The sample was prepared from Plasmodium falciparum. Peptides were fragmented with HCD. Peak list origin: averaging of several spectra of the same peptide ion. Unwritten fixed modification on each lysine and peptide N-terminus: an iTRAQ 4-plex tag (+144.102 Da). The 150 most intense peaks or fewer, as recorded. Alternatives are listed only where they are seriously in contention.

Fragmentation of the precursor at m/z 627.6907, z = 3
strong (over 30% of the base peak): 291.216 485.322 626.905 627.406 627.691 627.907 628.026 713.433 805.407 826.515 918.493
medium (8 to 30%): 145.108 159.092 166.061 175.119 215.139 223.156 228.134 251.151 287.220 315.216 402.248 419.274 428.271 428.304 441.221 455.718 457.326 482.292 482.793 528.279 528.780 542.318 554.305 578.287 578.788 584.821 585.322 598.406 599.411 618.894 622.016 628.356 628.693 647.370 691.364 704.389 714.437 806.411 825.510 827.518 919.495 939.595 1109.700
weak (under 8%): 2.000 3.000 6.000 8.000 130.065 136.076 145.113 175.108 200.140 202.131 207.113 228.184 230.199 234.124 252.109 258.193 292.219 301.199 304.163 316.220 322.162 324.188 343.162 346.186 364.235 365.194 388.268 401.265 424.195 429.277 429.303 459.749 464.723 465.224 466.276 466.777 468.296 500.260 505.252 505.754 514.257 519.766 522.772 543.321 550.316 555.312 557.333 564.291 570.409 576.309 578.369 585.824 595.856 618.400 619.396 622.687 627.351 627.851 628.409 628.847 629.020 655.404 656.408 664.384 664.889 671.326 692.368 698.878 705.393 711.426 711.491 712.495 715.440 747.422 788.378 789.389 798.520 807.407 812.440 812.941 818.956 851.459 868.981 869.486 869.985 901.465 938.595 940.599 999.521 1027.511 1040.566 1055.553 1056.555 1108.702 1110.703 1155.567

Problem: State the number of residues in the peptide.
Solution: The peptide is 14 residues long.

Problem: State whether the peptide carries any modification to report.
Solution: No, none to report.

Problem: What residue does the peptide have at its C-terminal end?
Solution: Arginine (R).

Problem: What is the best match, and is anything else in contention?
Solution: LNIIDIHINHIHER (confidence 0.99)

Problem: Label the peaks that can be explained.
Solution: 145.108 = intact tag | 175.119 = y1 | 200.140 = int(NI-CO) | 223.156 = int(IH-CO) | 228.134 = int(NI) | 230.199 = a1 | 251.151 = int(IH) | 252.109 = int(NH) | 258.193 = b1 | 304.163 = y2 | 346.186 = y5++ | 364.235 = int(IHI) | 365.194 = int(HIN) | 424.195 = y3-NH3 | 441.221 = y3 | 457.326 = a3 | 459.749 = y7++ | 468.296 = b3-NH3 | 482.292 = b7++ | 482.793 = b7++ isotope | 485.322 = b3 | 519.766 = y8-NH3++ | 528.279 = y8++ | 528.780 = y8++ isotope | 554.305 = y4 | 555.312 = y4 isotope | 570.409 = a4 | 576.309 = y9-NH3++ | 584.821 = y9++ | 585.322 = y9++ isotope | 585.824 = y9++ 2nd isotope | 595.856 = b9++ | 598.406 = b4 | 599.411 = b4 isotope | 622.016 = p-NH3+++ | 627.691 = p+++ | 628.026 = p+++ isotope | 628.356 = p+++ 2nd isotope | 628.693 = p+++ 3rd isotope | 664.384 = b10++ | 664.889 = b10++ isotope | 691.364 = y5 | 692.368 = y5 isotope | 698.878 = y11++ | 713.433 = b5 | 714.437 = b5 isotope | 715.440 = b5 2nd isotope | 788.378 = y6-NH3 | 789.389 = y6-NH3 isotope | 798.520 = a6 | 805.407 = y6 | 806.411 = y6 isotope | 807.407 = y6 2nd isotope | 812.440 = y13++ | 812.941 = y13++ isotope | 826.515 = b6 | 827.518 = b6 isotope | 901.465 = y7-NH3 | 918.493 = y7 | 919.495 = y7 isotope | 1055.553 = y8 | 1056.555 = y8 isotope

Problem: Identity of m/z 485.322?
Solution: What appears at m/z 485.322 is b3, namely the first 3 residues (LNI), charge 1+.

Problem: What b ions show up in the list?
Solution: b1, b3, b4, b5, b6, b7, b9 and b10.

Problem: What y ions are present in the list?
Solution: y1, y2, y3, y4, y5, y6, y7, y8, y9, y11 and y13.